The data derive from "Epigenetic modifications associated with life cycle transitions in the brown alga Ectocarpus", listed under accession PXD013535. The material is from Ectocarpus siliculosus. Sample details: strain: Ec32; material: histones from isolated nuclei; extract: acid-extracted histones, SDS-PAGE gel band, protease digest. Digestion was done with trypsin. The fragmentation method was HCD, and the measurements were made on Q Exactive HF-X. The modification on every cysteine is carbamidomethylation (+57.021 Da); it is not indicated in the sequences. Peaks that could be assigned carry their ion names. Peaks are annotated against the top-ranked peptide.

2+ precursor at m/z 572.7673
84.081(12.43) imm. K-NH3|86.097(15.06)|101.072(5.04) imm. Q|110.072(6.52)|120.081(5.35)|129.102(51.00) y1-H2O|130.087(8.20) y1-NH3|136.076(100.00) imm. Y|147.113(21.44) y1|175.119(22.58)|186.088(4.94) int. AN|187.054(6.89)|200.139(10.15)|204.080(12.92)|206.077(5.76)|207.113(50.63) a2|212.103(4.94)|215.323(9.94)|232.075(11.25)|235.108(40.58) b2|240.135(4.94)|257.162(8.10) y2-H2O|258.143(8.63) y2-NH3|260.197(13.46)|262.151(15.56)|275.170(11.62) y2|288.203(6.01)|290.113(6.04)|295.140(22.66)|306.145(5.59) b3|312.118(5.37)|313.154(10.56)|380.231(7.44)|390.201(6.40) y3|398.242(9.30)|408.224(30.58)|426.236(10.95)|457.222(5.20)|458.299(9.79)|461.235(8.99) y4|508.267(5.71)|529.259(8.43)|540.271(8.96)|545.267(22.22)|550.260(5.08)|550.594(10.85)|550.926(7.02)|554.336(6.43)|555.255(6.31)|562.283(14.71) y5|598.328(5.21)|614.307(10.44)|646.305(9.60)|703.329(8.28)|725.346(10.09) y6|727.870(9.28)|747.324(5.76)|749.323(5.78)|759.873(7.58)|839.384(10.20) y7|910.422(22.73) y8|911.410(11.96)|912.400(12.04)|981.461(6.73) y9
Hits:
- YAANYTADQK: 0.99
Mods: none; Matched intensity: 48%; Bonds covered: 9 of 9; Observed mass: 1143.520 Da; Cleavage: one end was not made by the enzyme